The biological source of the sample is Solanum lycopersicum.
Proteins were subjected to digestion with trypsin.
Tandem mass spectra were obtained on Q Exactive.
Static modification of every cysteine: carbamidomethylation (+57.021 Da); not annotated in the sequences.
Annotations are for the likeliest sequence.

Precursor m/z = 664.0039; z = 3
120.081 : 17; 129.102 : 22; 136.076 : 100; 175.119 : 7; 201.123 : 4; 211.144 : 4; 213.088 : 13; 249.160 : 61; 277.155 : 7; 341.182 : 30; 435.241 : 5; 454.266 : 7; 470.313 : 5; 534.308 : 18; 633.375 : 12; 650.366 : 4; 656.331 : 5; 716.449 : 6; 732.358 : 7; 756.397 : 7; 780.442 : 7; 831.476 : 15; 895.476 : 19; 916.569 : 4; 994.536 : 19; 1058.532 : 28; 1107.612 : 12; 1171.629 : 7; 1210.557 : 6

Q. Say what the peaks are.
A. {"immonium F": 120.08, "immonium Y": 136.08, "y1": 175.12, "internal LS": 201.12, "internal DP": 213.09, "a2": 249.16, "b2": 277.16, "internal PDK": 341.18, "y3": 435.24, "internal PDKI": 454.27, "y4-64": 470.31, "y4": 534.31, "y5": 633.38, "y10^2+": 650.37, "y6-64": 716.45, "internal PDKIYD": 732.36, "y12^2+": 756.40, "y6": 780.44, "y7-64": 831.48, "y7": 895.48, "y8-64": 994.54, "y8": 1058.53, "y9": 1171.63, "b10": 1210.56}

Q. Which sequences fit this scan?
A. YLSDPDKIYDFVVM[Oxidation]LR, probability 99%